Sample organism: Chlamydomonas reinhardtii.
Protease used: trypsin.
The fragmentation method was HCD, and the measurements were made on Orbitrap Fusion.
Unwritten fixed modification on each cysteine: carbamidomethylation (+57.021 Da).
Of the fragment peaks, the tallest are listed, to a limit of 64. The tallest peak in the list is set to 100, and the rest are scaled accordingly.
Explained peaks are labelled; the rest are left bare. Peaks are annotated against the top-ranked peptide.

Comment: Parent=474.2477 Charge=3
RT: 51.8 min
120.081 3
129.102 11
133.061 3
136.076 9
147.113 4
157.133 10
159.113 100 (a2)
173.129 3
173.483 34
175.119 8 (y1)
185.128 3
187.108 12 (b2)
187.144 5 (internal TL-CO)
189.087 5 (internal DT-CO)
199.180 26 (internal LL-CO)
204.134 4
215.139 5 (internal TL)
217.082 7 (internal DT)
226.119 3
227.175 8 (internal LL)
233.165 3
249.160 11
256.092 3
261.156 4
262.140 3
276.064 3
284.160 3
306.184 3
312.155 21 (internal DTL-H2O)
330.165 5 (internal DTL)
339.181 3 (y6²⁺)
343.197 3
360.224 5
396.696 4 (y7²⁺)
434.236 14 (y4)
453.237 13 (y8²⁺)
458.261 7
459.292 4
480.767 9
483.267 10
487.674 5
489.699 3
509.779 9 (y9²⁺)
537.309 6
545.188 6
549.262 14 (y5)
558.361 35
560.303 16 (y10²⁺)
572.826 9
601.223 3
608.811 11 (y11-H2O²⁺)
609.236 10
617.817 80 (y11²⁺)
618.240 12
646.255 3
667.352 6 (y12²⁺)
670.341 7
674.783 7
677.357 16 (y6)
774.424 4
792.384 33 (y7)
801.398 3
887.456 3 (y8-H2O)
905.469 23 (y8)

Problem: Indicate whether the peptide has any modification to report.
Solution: The answer is no.

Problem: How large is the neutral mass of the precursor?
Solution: Computed: 1419.721 Da. Method: (m/z − 1.00728) × 3.

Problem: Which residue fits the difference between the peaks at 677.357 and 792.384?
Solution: The distance between the peaks is 115.027, which fits the residue mass of aspartate (D), 115.027.

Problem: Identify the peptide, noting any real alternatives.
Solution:
1) SVDTLLDKDSATR | 99%

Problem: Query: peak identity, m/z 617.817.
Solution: The signal at m/z 617.817 corresponds to y11²⁺, namely the last 11 residues (DTLLDKDSATR), charge 2+.